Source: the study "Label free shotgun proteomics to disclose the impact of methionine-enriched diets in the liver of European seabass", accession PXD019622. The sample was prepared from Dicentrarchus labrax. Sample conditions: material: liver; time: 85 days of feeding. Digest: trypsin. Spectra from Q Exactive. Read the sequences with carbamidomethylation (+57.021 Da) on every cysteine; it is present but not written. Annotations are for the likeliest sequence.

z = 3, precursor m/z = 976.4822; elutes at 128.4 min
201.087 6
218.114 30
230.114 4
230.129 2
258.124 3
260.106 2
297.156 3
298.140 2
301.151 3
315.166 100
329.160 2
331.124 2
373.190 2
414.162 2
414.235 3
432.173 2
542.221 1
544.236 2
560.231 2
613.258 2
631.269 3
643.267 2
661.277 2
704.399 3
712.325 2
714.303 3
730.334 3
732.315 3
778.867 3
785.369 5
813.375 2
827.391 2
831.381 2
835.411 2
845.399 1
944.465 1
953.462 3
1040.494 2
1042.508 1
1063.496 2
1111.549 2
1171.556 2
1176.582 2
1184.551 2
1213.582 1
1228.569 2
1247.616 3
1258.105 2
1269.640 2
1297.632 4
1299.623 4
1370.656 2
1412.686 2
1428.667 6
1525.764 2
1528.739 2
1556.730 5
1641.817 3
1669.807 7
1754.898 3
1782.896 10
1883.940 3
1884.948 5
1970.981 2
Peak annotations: [(218.114, "y2"), (315.166, "y3"), (414.235, "y4"), (258.124, "b2"), (329.160, "b3"), (785.369, "b7"), (953.462, "b9"), (1040.494, "b10"), (1184.551, "b12"), (1297.632, "b13"), (1428.667, "b14"), (1556.730, "b15"), (778.867, "b15²⁺"), (1669.807, "b16"), (835.411, "b16²⁺"), (1782.896, "b17"), (1883.940, "b18"), (1970.981, "b19"), (201.087, "y2-NH3"), (297.156, "y3-H2O"), (298.140, "y3-NH3"), (1213.582, "b24-NH3²⁺"), (230.129, "a2"), (1269.640, "a13"), (1528.739, "a15"), (1641.817, "a16"), (1754.898, "a17"), (230.114, "internal-TQ"), (260.106, "internal-MQ"), (301.151, "internal-TQA"), (331.124, "internal-SGGE"), (373.190, "internal-LMQ"), (1884.948, "b18 iso1")]
Candidates, best first:
#1 WAAGENRPASGSLMQLLTSGGETQAVPAQ - confident, 99%
Chemical formula: C124H199N37O43S; Theoretical neutral mass: 2926.4243 Da; Precursor error: +0.2 ppm; Intensity explained: 79%; Source protein: Dihydropteridine reductase (A0A8C4FEM5); Residues: 209-237; Taxon: Dicentrarchus labrax; Order not shown by the fragments: W1-A2, G4-R7, P8-A9, G11-S12, G20-A25, A28-Q29
Likely co-fragmented peptide: SVLENYALEDDPIEAFK, 2+, precursor 976.98. Ions: y6 704.399, y9 1063.496, y10 1176.582, y11 1247.616